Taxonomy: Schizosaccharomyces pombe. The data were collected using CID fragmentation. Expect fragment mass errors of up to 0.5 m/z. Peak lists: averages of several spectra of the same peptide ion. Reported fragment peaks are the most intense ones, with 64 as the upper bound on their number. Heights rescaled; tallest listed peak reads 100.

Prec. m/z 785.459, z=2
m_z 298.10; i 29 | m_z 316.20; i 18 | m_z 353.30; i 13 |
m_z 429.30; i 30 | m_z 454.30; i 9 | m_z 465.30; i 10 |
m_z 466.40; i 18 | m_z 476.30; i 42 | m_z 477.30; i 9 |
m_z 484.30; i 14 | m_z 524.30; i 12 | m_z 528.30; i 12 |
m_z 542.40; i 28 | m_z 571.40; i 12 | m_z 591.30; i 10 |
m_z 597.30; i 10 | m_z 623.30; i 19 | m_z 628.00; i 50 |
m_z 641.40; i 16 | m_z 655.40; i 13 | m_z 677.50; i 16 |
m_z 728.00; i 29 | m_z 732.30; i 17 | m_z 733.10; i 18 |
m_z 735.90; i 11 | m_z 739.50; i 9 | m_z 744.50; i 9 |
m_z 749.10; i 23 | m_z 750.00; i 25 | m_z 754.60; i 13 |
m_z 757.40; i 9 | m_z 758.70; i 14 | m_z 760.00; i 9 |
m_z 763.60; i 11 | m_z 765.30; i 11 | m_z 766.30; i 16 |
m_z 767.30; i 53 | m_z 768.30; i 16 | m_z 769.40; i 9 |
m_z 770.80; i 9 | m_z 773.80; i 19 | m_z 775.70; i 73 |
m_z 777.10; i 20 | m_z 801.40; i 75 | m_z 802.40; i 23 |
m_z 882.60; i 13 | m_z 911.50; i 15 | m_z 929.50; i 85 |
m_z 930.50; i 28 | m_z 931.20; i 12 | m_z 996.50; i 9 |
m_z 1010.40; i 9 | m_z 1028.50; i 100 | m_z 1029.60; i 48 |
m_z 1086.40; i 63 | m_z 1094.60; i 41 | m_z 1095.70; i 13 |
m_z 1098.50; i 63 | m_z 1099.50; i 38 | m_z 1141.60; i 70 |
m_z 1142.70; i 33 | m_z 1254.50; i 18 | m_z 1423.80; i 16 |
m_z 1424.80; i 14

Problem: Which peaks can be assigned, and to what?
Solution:
* 476.30 = y4
* 591.30 = y5
* 801.40 = y7
* 929.50 = y8
* 465.30 = y8²⁺
* 1028.50 = y9
* 1141.60 = y10
* 571.40 = y10²⁺
* 1254.50 = y11
* 628.00 = y11²⁺
* 677.50 = y12²⁺
* 728.00 = y13²⁺
* 316.20 = b3
* 429.30 = b4
* 542.40 = b5
* 641.40 = b6
* 1094.60 = b10
* 1423.80 = b13
* 911.50 = y8-H2O
* 298.10 = b3-H2O
* 524.30 = b5-H2O
* 623.30 = b6-H2O
* 477.30 = y4 M+1
* 802.40 = y7 M+1
* 930.50 = y8 M+1
* 1029.60 = y9 M+1
* 1095.70 = b10 M+1
* 1142.70 = y10 M+1
* 1424.80 = b13 M+1

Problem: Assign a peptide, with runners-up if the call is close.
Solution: DTVIIVKPIDTLDK (confidence 0.99)